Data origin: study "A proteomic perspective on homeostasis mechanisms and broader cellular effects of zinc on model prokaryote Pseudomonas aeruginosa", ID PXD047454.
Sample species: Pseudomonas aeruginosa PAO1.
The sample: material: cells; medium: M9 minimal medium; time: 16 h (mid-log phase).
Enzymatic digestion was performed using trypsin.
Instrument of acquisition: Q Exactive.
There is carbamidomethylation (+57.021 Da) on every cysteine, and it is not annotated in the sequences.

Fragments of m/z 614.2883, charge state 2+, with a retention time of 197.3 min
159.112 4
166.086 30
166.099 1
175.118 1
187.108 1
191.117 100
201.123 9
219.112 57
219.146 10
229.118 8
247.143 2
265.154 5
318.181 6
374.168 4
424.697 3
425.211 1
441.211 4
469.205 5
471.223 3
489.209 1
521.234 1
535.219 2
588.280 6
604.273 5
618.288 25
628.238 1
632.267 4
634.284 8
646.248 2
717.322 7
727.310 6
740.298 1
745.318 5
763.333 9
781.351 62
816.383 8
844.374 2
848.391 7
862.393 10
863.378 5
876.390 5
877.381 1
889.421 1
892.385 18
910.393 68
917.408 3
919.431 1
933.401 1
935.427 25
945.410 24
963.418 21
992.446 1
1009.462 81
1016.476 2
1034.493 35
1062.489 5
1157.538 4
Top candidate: AFVEYPFSVF plus a sodium ion in place of a proton (+21.982 Da), site not determined [90%]
From protein: Probable outer membrane protein (PA2760, Q9I083)
Residues: 416-425
Organism: Pseudomonas aeruginosa
Precursor neutral mass: 1226.562 Da
Ions assigned: int(SV-CO) at 159.112; y1 at 166.086; int(SV) at 187.108; a2 at 191.117; b2 at 219.112; y2-H2O at 247.143; y2 at 265.154; b3 at 318.181; a4 at 441.211; b4 at 469.205; a5 at 604.273; b5 at 632.267; a7 at 848.391; b7 at 876.390; y7-H2O at 892.385; y7 at 910.393; a8 at 935.427; b8-H2O at 945.410; b8 at 963.418; y8 at 1009.462; a9 at 1034.493; b9 at 1062.489